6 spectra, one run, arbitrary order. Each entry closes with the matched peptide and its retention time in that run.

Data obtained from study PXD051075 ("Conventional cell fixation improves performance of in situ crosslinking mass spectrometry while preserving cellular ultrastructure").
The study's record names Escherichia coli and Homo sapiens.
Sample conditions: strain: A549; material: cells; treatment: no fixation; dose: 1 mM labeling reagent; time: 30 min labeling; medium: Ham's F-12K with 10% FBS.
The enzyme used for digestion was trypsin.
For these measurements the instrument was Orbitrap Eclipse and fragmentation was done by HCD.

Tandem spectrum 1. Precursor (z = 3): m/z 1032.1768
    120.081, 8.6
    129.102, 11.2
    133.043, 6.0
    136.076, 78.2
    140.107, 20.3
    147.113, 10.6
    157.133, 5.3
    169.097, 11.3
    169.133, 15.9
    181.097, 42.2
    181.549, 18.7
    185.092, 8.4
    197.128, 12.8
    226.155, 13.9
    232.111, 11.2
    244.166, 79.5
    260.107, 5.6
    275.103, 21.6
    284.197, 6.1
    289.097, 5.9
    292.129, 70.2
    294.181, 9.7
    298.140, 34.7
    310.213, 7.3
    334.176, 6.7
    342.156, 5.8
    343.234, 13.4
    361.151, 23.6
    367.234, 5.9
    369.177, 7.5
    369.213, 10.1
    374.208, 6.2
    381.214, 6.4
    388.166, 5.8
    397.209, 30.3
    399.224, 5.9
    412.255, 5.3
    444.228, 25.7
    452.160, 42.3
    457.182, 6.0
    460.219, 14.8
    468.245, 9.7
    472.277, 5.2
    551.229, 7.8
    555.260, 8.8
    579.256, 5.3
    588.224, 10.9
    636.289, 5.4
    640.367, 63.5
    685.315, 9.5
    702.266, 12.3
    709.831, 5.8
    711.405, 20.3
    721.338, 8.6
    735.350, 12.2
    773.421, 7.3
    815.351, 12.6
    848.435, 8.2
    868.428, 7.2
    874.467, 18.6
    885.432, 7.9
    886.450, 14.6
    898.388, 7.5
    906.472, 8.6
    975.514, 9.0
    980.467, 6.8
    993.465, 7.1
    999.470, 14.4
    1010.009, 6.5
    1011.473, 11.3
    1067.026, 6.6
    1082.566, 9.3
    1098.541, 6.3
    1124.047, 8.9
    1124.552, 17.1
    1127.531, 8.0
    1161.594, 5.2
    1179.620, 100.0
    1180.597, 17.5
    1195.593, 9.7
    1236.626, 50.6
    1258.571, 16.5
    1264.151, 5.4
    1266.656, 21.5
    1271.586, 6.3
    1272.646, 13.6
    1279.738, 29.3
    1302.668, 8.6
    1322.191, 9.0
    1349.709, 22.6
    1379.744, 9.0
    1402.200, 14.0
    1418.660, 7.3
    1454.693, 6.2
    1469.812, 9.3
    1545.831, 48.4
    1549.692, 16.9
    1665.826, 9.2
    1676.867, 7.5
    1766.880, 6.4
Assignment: YQC(cam)VK(prop)LNDGHFMPVLGFGTYAPAEVPK
Confidence in the match: good
Not ruled out: -
Fragment matches:
147.11,y1
244.17,y2
343.23,y3
472.28,y4
640.37,y6
711.41,y7
874.47,y8
975.51,y9
1236.63,y12
1349.71,y13
1545.83,y15
773.42,y15++
1676.87,y16
1067.03,y20++
1124.05,y21++
1180.60,y22++
1272.65,y23++
1322.19,y24++
1402.20,y25++
292.13,b2
452.16,b3
551.23,b4
735.35,b5
848.44,b6
1271.59,b10
636.29,b10++
1418.66,b11
709.83,b11++
1549.69,b12
129.10,y1-H2O
226.16,y2-H2O
1161.59,y11-H2O
275.10,b2-NH3
169.10,AP internal
169.13,PV-CO internal
197.13,PV internal
232.11,C(cam)V-CO internal
260.11,C(cam)V internal
284.20,VK(prop) internal
289.10,QC(cam) internal
298.14,PAE internal
310.21,PVL internal
342.16,GHF internal
367.23,PVLG internal
369.18,APAE internal
388.17,QC(cam)V internal
397.21,PAEV internal
412.26,K(prop)LN internal
444.23,C(cam)VK(prop) internal
457.18,DGHF internal
120.08,Imm-F
133.04,Imm-C(cam)
136.08,Imm-Y
1124.55,y21++ isotope
Elution time: 166.4 minutes

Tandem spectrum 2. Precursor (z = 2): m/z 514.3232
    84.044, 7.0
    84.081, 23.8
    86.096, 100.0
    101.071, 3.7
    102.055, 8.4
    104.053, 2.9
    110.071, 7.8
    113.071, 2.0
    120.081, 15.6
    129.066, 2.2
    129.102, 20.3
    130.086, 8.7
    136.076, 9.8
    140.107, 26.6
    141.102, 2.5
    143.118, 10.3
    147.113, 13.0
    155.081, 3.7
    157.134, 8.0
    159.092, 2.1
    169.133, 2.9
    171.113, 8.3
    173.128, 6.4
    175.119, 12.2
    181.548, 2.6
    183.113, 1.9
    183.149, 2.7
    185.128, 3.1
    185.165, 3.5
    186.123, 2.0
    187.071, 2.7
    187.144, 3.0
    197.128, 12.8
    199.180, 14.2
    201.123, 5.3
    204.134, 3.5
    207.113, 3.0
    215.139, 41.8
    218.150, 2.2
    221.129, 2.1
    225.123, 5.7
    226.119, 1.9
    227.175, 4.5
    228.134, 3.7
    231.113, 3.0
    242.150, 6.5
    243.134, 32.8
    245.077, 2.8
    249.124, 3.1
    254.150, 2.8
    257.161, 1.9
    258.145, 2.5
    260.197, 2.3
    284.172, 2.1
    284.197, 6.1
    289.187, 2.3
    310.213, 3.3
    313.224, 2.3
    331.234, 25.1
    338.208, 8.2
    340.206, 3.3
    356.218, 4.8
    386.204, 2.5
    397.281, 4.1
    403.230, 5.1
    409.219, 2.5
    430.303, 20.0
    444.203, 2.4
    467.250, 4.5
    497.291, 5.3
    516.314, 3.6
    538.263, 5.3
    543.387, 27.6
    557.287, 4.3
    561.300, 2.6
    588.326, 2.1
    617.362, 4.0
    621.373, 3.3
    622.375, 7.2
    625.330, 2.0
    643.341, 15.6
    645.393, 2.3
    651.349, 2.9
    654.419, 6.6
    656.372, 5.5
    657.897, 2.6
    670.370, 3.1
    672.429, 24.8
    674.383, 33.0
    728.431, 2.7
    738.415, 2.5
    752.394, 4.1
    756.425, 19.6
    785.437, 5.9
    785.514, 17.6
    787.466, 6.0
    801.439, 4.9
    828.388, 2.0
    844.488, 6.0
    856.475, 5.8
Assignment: ELLEIVK(prop)K
Confidence in the match: good
Not ruled out: -
Fragment matches:
147.11,y1
331.23,y2
430.30,y3
543.39,y4
672.43,y5
785.51,y6
243.13,b2
356.22,b3
129.10,y1-H2O
130.09,y1-NH3
313.22,y2-H2O
654.42,y5-H2O
225.12,b2-H2O
338.21,b3-H2O
467.25,b4-H2O
102.06,a1
215.14,a2
199.18,LL-CO internal
227.18,LL internal
284.20,VK(prop) internal
397.28,IVK(prop) internal
84.04,Imm-E-H2O
84.08,Imm-K-NH3
86.10,Imm-L/I
Elution time: 99.6 minutes

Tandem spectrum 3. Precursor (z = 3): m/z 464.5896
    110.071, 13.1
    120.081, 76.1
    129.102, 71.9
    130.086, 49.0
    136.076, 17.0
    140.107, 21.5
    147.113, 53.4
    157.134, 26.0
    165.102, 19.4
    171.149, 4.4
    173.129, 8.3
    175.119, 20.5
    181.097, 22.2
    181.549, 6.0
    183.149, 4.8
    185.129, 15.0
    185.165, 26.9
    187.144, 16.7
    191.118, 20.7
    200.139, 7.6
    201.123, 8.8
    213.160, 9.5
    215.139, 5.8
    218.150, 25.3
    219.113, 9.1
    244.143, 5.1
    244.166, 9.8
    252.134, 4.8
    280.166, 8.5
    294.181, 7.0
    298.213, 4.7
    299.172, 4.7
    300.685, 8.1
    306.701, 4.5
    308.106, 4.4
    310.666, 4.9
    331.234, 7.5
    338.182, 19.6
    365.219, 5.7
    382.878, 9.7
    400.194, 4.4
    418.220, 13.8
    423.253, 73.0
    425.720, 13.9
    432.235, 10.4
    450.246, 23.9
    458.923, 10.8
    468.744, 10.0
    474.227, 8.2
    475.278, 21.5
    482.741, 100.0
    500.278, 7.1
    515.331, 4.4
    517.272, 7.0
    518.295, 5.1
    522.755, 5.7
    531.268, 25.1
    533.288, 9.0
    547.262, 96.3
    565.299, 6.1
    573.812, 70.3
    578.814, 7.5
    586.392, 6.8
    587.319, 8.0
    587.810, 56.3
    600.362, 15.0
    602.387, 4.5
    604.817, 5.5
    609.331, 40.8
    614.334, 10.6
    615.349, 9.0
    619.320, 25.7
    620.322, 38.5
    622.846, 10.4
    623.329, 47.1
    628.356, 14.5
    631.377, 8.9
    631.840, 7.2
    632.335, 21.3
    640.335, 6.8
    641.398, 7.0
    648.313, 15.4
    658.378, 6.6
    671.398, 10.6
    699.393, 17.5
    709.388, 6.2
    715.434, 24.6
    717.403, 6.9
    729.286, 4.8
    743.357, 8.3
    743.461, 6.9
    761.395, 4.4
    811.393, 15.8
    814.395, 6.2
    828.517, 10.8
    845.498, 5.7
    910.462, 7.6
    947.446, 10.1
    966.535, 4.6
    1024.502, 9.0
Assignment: FAGRN(deam)FRNPLAK
Confidence in the match: firm
Not ruled out: -
Fragment matches:
147.11,y1
218.15,y2
331.23,y3
845.50,y7
423.25,y7++
622.85,y11++
219.11,b2
432.24,b4
547.26,b5
425.72,b7++
482.74,b8++
531.27,b9++
587.81,b10++
623.33,b11++
129.10,y1-H2O
130.09,y1-NH3
200.14,y2-H2O
201.12,y2-NH3
947.45,b8-NH3
474.23,b8-NH3++
522.76,b9-NH3++
191.12,a2
157.13,LA-CO internal
185.13,LA internal
400.19,AGRN(deam) internal
418.22,FRN internal
120.08,Imm-F
Elution time: 57.4 minutes

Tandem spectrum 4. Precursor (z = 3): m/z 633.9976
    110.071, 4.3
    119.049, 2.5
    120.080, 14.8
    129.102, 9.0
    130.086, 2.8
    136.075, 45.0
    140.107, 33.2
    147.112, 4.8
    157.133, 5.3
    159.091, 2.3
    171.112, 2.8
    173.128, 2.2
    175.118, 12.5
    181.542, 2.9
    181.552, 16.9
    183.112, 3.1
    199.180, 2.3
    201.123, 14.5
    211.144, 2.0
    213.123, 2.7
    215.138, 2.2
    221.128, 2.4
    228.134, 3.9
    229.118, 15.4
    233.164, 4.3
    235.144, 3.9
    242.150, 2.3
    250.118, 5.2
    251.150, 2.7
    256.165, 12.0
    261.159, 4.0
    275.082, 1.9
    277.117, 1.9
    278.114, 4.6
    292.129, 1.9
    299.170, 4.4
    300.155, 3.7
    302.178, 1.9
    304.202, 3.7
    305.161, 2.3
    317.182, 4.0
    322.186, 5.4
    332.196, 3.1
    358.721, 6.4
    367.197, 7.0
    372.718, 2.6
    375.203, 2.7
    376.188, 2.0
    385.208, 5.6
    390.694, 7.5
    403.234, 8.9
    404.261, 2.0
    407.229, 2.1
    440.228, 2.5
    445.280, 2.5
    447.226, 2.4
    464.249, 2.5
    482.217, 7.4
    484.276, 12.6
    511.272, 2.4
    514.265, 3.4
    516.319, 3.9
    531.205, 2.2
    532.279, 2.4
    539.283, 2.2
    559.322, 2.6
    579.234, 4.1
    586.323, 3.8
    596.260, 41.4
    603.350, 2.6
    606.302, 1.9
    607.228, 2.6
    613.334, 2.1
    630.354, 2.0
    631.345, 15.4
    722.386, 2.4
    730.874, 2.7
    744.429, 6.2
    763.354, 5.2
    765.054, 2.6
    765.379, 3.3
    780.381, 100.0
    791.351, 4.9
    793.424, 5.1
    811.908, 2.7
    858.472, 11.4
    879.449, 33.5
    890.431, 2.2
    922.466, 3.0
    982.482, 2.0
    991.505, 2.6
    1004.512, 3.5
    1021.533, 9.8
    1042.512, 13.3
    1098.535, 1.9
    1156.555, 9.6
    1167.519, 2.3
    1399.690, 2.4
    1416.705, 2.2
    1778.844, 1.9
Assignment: VEAK(prop)FINYVK(prop)NC(cam)FR
Confidence in the match: good
Not ruled out: -
Fragment matches:
175.12,y1
322.19,y2
482.22,y3
596.26,y4
780.38,y5
390.69,y5++
879.45,y6
440.23,y6++
1042.51,y7
1156.56,y8
1416.71,y10
229.12,b2
300.16,b3
484.28,b4
631.35,b5
744.43,b6
372.72,b6++
858.47,b7
1021.53,b8
511.27,b8++
305.16,y2-NH3
579.23,y4-NH3
763.35,y5-NH3
1399.69,y10-NH3
613.33,b5-H2O
1004.51,b8-NH3
201.12,a2
603.35,a5
228.13,IN internal
233.16,FI-CO internal
250.12,NY-CO internal
256.17,AK(prop) internal
261.16,FI internal
275.08,NC(cam) internal
278.11,NY internal
299.17,K(prop)N internal
304.20,K(prop)F-CO internal
332.20,K(prop)F internal
367.20,EAK(prop)-H2O internal
375.20,FIN internal
385.21,EAK(prop) internal
403.23,AK(prop)F internal
445.28,K(prop)FI internal
516.32,AK(prop)FI internal
532.28,EAK(prop)F internal
559.32,K(prop)FIN internal
120.08,Imm-F
136.08,Imm-Y
Elution time: 174.9 minutes

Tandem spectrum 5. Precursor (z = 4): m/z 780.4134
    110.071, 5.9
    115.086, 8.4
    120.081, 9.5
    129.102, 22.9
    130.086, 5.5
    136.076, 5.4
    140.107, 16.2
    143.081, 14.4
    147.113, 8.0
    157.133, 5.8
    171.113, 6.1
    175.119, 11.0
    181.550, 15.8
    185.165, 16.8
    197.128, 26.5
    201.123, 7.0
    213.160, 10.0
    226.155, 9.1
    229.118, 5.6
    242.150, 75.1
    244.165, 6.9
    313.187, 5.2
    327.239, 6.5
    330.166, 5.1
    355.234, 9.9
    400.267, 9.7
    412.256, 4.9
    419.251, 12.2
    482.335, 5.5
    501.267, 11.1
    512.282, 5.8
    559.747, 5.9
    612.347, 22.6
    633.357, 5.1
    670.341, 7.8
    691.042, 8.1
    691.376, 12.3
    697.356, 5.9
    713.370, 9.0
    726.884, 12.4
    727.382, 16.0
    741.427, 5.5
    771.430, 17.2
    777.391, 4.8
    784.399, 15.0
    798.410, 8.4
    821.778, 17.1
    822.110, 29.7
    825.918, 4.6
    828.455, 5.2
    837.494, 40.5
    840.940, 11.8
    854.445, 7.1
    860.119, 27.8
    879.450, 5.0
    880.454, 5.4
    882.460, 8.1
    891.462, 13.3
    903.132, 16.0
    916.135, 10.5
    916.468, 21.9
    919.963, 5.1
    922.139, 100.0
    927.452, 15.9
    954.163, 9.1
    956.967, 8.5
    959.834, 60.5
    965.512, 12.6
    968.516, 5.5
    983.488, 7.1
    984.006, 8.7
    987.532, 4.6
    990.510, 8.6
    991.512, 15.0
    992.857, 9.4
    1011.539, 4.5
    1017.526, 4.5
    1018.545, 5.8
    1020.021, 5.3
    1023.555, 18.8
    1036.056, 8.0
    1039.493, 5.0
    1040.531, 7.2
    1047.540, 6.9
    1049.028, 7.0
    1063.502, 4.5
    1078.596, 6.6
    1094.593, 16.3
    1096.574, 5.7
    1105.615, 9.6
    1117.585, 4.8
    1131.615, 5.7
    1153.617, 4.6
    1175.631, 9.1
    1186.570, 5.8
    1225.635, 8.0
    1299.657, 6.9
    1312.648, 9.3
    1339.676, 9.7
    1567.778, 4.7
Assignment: AAVLGEN(deam)GRVLAGQTLDINMAGEPKPDRPK
Confidence in the match: good
Not ruled out: -
Fragment matches:
147.11,y1
244.17,y2
400.27,y3
612.35,y5
837.49,y7
419.25,y7++
1023.56,y9
512.28,y9++
1094.59,y10
1225.64,y11
1339.68,y12
670.34,y12++
726.88,y13++
1567.78,y14
784.40,y14++
840.94,y15++
891.46,y16++
984.01,y18++
821.78,y23+++
860.12,y24+++
903.13,y25+++
922.14,y26+++
959.83,y27+++
992.86,y28+++
143.08,b2
242.15,b3
355.23,b4
412.26,b5
968.52,b10
991.51,b29+++
129.10,y1-H2O
130.09,y1-NH3
226.16,y2-H2O
882.46,y16-H2O++
115.09,a2
327.24,a4
171.11,AV internal
185.17,VL-CO internal
201.12,LD-CO internal
213.16,VL internal
229.12,LD internal
330.17,TLD internal
727.38,y13++ isotope
822.11,y23+++ isotope
Elution time: 110.1 minutes

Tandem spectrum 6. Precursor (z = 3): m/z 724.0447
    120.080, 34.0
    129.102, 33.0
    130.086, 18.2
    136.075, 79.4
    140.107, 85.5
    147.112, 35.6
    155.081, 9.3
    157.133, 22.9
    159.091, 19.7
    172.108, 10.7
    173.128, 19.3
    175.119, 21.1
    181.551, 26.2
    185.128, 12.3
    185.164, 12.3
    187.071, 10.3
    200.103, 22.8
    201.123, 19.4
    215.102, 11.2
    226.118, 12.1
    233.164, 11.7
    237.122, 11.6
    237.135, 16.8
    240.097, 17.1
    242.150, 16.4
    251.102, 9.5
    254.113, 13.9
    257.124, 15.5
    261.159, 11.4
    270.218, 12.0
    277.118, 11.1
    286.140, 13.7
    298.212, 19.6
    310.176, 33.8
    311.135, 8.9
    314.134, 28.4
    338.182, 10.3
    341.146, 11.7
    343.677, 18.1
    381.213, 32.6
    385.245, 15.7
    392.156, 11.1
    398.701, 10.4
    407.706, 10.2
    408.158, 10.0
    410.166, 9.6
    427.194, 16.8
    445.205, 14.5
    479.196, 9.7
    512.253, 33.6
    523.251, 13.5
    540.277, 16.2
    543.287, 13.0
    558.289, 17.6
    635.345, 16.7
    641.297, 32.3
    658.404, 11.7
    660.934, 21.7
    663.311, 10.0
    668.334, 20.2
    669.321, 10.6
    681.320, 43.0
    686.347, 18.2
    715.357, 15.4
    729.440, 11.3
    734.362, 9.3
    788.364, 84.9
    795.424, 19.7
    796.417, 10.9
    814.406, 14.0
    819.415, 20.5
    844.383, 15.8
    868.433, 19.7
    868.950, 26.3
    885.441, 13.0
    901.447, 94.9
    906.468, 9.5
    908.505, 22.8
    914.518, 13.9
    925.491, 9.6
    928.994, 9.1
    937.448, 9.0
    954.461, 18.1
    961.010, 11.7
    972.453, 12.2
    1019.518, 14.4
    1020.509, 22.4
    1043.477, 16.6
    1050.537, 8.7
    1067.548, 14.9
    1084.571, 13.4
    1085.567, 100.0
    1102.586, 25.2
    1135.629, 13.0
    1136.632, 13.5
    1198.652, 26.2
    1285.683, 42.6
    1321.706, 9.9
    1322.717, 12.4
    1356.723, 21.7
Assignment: QAASSLQQASLK(prop)LFEMAYK
Confidence in the match: good
Not ruled out: -
Fragment matches:
147.11,y1
310.18,y2
381.21,y3
512.25,y4
641.30,y5
788.36,y6
901.45,y7
543.29,y8++
1198.65,y9
1285.68,y10
1356.72,y11
200.10,b2
445.21,b5
558.29,b6
686.35,b7
814.41,b8
885.44,b9
1085.57,b11
635.35,b12++
129.10,y1-H2O
130.09,y1-NH3
254.11,b3-NH3
341.15,b4-NH3
427.19,b5-H2O
540.28,b6-H2O
668.33,b7-H2O
669.32,b7-NH3
954.46,b10-H2O
1067.55,b11-H2O
172.11,a2
173.13,SL-CO internal
201.12,SL internal
233.16,LF-CO internal
242.15,LQ internal
257.12,QQ internal
261.16,LF internal
270.22,LK(prop)-CO internal
277.12,FE internal
298.21,LK(prop) internal
385.25,SLK(prop) internal
408.16,FEM internal
479.20,FEMA internal
120.08,Imm-F
136.08,Imm-Y
Elution time: 180.2 minutes